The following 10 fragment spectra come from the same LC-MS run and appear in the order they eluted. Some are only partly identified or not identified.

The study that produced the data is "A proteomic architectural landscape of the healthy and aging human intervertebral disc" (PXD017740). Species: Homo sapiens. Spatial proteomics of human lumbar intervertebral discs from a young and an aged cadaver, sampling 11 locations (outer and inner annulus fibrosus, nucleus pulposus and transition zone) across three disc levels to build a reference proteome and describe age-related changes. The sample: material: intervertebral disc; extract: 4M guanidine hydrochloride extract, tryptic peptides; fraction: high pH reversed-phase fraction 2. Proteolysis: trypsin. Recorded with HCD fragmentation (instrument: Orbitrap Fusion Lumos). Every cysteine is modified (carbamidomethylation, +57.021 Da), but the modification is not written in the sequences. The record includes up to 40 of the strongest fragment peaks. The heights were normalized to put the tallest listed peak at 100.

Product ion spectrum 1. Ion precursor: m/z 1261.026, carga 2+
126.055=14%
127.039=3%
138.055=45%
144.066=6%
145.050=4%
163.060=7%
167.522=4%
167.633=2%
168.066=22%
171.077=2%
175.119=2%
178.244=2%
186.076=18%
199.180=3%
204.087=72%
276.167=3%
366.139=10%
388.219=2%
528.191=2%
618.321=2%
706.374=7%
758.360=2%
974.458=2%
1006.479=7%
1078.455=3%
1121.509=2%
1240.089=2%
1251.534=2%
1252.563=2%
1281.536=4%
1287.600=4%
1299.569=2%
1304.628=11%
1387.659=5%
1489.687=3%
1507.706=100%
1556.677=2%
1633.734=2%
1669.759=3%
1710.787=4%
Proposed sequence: ILCDNADN[Glycan:HexNAc2Hex5]ITR
Probability: 90%
Mods: an N-glycan of composition HexNAc2Hex5 on N8
Formula: C98H165N19O55S
From protein: Peroxidasin homolog (PXDN, Q92626)
Identified fragments:
175.119 y1
276.167 y2
618.321 y5
1078.455 y9
199.180 a2
138.055 HexNAc fragment oxonium
144.066 HexNAc fragment oxonium
168.066 HexNAc-2H2O oxonium
186.076 HexNAc-H2O oxonium
204.087 HexNAc oxonium
366.139 HexHexNAc oxonium
528.191 Hex2HexNAc oxonium
1304.628 Y0
1507.706 Y1
1710.787 Y2

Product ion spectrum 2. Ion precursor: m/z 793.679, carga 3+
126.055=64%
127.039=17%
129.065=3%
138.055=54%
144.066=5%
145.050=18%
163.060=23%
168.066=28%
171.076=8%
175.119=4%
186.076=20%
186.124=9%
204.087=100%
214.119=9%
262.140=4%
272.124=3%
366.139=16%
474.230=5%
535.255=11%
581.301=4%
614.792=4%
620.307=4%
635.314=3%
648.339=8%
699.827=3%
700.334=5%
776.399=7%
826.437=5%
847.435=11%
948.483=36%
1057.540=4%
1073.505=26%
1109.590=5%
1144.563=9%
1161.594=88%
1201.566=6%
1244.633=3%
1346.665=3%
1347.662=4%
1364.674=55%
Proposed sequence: N[Glycan:HexNAc2Hex5]VTAQICIDK at M+1
Probability: 90%
Mods: an N-glycan of composition HexNAc2Hex5 on N1
Formula: C94H160N16O52S
From protein: Collagen alpha-1(VI) chain (COL6A1, P12109)
Identified fragments:
262.140 y2
535.255 y4
648.339 y5
776.399 y6
847.435 y7
948.483 y8
214.119 b2
186.124 a2
138.055 HexNAc fragment oxonium
144.066 HexNAc fragment oxonium
168.066 HexNAc-2H2O oxonium
186.076 HexNAc-H2O oxonium
204.087 HexNAc oxonium
366.139 HexHexNAc oxonium
581.301 Y0++
1161.594 Y0
1364.674 Y1

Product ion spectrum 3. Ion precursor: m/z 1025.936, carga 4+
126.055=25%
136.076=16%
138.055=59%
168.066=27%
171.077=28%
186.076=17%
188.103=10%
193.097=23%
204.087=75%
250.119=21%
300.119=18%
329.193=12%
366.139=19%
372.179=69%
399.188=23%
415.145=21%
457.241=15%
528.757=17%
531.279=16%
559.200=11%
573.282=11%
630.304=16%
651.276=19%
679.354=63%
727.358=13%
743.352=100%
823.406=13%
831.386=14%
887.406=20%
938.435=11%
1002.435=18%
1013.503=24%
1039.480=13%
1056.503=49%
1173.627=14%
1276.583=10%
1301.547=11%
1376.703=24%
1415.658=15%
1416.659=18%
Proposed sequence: no confident match

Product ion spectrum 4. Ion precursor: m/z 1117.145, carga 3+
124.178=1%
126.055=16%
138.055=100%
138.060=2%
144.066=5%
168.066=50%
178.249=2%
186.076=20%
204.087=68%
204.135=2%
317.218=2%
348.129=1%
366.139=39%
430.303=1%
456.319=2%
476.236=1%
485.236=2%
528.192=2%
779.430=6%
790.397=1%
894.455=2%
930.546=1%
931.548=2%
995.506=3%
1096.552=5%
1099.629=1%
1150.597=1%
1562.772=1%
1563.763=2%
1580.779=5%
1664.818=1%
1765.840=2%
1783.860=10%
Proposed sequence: EAGNITTDGYEILGK carrying about 1769 Da of N-glycan of unsettled composition
Probability: 90%
Identified fragments:
204.135 y2
317.218 y3
430.303 y4
779.430 y7
894.455 y8
995.506 y9
1096.552 y10
485.236 b5
138.055 HexNAc fragment oxonium
144.066 HexNAc fragment oxonium
168.066 HexNAc-2H2O oxonium
186.076 HexNAc-H2O oxonium
204.087 HexNAc oxonium
366.139 HexHexNAc oxonium
528.192 Hex2HexNAc oxonium
1580.779 Y0
1783.860 Y1

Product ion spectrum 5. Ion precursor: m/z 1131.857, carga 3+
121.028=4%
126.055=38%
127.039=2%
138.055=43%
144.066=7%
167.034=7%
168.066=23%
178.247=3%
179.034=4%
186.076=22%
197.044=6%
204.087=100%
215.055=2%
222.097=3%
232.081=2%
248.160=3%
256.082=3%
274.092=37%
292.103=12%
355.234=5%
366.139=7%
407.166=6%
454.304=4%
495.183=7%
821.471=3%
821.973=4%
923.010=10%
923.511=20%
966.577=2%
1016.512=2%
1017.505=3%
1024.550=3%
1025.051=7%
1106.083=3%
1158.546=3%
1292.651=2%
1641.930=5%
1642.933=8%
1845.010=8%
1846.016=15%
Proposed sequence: LLQVVYLHSNN[Glycan:HexNAc4Hex4NeuAc1]ITK
Probability: 90%
Mods: an N-glycan of composition HexNAc4Hex4NeuAc1 on N11
Formula: C142H233N25O69
From protein: Biglycan (BGN, P21810)
Identified fragments:
248.160 y2
355.234 b3
454.304 b4
966.577 b8
138.055 HexNAc fragment oxonium
144.066 HexNAc fragment oxonium
168.066 HexNAc-2H2O oxonium
186.076 HexNAc-H2O oxonium
204.087 HexNAc oxonium
274.092 NeuAc-H2O oxonium
292.103 NeuAc oxonium
366.139 HexHexNAc oxonium
821.471 Y0++
923.010 Y1++
1024.550 Y2++
1641.930 Y0
1845.010 Y1
821.973 Y0++ 13C
923.511 Y1++ 13C
1642.933 Y0 13C
1846.016 Y1 13C

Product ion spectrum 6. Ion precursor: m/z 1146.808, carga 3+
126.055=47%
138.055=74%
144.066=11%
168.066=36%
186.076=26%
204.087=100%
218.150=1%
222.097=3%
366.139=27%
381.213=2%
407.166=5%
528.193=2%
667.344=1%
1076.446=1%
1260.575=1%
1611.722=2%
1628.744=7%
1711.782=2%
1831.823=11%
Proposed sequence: VDLEDFENNTAYAK with an N-glycan of about 1810 Da, composition not settled
Probability: 90%
Identified fragments:
218.150 y2
381.213 y3
667.344 y6
1076.446 b9
138.055 HexNAc fragment oxonium
144.066 HexNAc fragment oxonium
168.066 HexNAc-2H2O oxonium
186.076 HexNAc-H2O oxonium
204.087 HexNAc oxonium
366.139 HexHexNAc oxonium
528.193 Hex2HexNAc oxonium
1628.744 Y0
1831.823 Y1

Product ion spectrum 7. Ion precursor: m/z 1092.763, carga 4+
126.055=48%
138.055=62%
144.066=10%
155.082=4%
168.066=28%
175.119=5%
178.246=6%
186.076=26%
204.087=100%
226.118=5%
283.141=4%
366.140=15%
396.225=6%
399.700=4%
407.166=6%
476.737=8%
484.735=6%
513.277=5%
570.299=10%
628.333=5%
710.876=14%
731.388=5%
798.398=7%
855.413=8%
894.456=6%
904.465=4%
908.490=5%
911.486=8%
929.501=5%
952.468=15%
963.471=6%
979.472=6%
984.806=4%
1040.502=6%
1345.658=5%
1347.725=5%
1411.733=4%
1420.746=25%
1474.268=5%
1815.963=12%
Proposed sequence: no confident match

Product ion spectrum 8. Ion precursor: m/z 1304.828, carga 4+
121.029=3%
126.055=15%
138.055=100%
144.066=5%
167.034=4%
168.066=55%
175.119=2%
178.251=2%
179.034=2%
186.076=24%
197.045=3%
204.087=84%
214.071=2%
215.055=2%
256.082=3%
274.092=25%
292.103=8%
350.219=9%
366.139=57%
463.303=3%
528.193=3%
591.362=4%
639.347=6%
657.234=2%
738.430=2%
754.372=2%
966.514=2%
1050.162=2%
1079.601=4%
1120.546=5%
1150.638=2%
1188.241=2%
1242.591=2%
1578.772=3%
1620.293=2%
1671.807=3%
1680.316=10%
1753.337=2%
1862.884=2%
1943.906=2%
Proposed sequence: VIHLQFNNIASITDDTFCKAN[Glycan:HexNAc4Hex5Fuc1NeuAc1]DTSYIR
Probability: 90%
Mods: an N-glycan of composition HexNAc4Hex5Fuc1NeuAc1 on N21
Formula: C217H343N43O102S
From protein: Mimecan (OGN, P20774)
Identified fragments:
175.119 y1
639.347 y5
754.372 y6
350.219 b3
463.303 b4
591.362 b5
738.430 b6
966.514 b8
1079.601 b9
1150.638 b10
138.055 HexNAc fragment oxonium
144.066 HexNAc fragment oxonium
168.066 HexNAc-2H2O oxonium
186.076 HexNAc-H2O oxonium
204.087 HexNAc oxonium
274.092 NeuAc-H2O oxonium
292.103 NeuAc oxonium
366.139 HexHexNAc oxonium
528.193 Hex2HexNAc oxonium
657.234 HexHexNAcNeuAc oxonium
1120.546 Y1+++
1188.241 Y2+++
1578.772 Y0++
1680.316 Y1++
1753.337 Y1+Fuc++
1862.884 Y3++
1943.906 Y4++

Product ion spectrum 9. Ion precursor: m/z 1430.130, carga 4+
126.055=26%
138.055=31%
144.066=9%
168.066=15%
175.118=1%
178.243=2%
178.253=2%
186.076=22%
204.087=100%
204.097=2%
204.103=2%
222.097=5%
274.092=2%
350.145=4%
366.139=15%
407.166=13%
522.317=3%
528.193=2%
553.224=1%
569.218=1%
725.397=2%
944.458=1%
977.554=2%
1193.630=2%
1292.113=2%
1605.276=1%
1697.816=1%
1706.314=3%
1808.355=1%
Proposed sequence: none found

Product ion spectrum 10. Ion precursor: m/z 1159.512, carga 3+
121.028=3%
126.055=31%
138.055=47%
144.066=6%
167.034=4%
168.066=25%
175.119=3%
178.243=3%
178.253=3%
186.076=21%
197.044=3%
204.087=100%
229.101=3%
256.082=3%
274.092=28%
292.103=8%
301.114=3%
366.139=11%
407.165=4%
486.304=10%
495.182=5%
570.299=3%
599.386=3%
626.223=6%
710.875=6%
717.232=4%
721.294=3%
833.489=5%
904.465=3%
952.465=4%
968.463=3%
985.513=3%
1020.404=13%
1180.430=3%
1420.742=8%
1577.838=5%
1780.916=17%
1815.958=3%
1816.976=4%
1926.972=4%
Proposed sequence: MIEN[Glycan:HexNAc4Hex4Fuc1NeuAc1]GSLSFLPTLR at M+1
Probability: 90%
Mods: an N-glycan of composition HexNAc4Hex4Fuc1NeuAc1 on N4
Formula: C143H235N23O73S
From protein: Biglycan (BGN, P21810)
Identified fragments:
175.119 y1
486.304 y4
599.386 y5
833.489 y7
138.055 HexNAc fragment oxonium
144.066 HexNAc fragment oxonium
168.066 HexNAc-2H2O oxonium
186.076 HexNAc-H2O oxonium
204.087 HexNAc oxonium
274.092 NeuAc-H2O oxonium
292.103 NeuAc oxonium
366.139 HexHexNAc oxonium
1577.838 Y0
1780.916 Y1
1926.972 Y1+Fuc
301.114 ENG internal